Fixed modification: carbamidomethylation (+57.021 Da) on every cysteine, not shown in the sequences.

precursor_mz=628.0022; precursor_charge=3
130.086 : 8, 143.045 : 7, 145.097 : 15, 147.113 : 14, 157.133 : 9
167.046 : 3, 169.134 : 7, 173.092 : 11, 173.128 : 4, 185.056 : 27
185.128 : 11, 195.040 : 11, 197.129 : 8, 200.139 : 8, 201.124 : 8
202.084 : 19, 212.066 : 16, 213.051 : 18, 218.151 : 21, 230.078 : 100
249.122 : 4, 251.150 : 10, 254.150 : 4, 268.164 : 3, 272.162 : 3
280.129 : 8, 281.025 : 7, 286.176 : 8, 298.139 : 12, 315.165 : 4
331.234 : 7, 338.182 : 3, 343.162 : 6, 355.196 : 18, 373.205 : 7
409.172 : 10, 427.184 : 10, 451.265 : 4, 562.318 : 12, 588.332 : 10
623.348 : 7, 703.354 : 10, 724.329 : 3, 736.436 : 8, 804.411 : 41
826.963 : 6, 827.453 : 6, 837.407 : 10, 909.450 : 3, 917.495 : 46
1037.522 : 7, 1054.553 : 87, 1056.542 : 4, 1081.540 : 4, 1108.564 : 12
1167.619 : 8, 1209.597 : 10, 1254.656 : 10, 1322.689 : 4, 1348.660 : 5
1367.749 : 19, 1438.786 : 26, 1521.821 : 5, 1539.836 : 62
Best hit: DNITALSIHLTDEQIAK (secure)
Mods: none
Chemical formula: C81H136N22O29
Theoretical neutral mass: 1880.9844 Da
Precursor mass error: +0.2 ppm
Share of listed intensity explained: 75%
Bond coverage: 13 of 16
Observed mass: 1880.985 Da
Stretches of unproven order: D1-N2, S7-I8, E13-Q14
Peak labels: 230.078 b2 | 1054.553 y9 | 1539.836 y14 | 917.495 y8 | 804.411 y7 | 1438.786 y13 | 218.151 y2 | 1367.749 y12 | 202.084 a2 | 213.051 b2-17 | 212.066 b2-18 | 145.097 int TA-28 | 147.113 y1 | 173.092 int TA | 185.128 int AL | 427.184 b4-17 | 703.354 y6 | 1254.656 y11 | 588.332 y5 | 251.150 int IH | 157.133 int AL-28 | 201.124 y2-17 | 130.086 y1-17 | 200.139 y2-18 | 286.176 int ITA | 1037.522 y9-17 | 331.234 y3 | 373.205 int TALS | 826.963 y15^2+ | 343.162 b3 | 1521.821 y14-18 | 254.150 int ALS-18 | 315.165 a3 | 451.265 int LSIH | 338.182 int SIH | 268.164 int ITA-18 | 272.162 int ALS

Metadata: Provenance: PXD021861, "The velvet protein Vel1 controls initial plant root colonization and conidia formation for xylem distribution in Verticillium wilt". Sample species: Verticillium dahliae JR2. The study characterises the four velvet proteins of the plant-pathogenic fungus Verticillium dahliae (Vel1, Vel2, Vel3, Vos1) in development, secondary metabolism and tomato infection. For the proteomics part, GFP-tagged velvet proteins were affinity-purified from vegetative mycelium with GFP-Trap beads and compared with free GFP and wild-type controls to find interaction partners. Experimental condition: strain: JR2; material: mycelium; medium: potato dextrose medium; time: 72 h growth; extract: GFP-Trap affinity pull-down. Digest: trypsin. Measured on Q Exactive HF. Charge deconvolution was applied to those fragments whose charge was readable.